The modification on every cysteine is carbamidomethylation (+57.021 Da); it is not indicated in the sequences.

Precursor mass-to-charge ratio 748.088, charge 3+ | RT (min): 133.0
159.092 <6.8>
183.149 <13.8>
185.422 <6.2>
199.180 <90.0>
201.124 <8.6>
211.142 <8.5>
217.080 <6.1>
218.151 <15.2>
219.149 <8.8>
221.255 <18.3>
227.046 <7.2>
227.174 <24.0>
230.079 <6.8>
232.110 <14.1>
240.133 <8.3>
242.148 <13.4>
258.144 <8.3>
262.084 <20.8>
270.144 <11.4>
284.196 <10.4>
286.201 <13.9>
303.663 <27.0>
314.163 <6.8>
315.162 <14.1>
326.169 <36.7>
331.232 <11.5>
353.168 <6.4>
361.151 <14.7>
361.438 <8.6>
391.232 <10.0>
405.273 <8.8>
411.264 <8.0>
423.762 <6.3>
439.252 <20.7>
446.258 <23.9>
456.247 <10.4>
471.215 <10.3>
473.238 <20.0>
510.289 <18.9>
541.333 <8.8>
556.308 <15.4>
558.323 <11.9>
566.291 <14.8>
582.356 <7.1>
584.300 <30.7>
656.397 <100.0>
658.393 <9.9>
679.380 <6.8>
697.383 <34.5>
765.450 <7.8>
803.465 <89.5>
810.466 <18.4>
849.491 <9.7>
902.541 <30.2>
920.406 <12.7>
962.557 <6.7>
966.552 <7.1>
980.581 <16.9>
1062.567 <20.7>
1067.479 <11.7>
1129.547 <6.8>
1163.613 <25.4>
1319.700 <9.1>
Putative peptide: LIN[Deamidated]GGIAGLIGVTCVFPIDLAK, good
Modified residues: deamidation on N3; Molecular formula: C103H172N24O29S; Monoisotopic mass: 2241.2443 Da; Backbone bonds with an ion: 14 of 21; From protein: Mitochondrial glutamate carrier 1 (SLC25A22, Q9H936); Organism: Homo sapiens
Labelled peaks:
mz,ion
218.15,y2
331.23,y3
446.26,y4
656.40,y6
803.47,y7
902.54,y8
1062.57,y9
1163.61,y10
1319.70,y12
227.17,b2
456.25,b5
697.38,b8
810.47,b9
980.58,b11
201.12,y2-NH3
541.33,y5-H2O
679.38,b8-H2O
962.56,b11-H2O
199.18,a2
183.15,int. PI-CO
211.14,int. PI
230.08,int. N[Deamidated]GG
240.13,int. GVT-H2O
242.15,int. GIA
258.14,int. GVT
262.08,int. TC
284.20,int. GLI
326.17,int. PID
361.15,int. VTC
439.25,int. PIDL
473.24,int. FPID
510.29,int. PIDLA

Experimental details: The study's record names Caenorhabditis elegans and Homo sapiens. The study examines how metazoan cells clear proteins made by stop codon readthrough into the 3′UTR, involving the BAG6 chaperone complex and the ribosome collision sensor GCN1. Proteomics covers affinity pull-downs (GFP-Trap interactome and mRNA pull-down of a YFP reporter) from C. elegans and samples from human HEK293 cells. Enzyme: trypsin. Acquired on Q Exactive HF with HCD.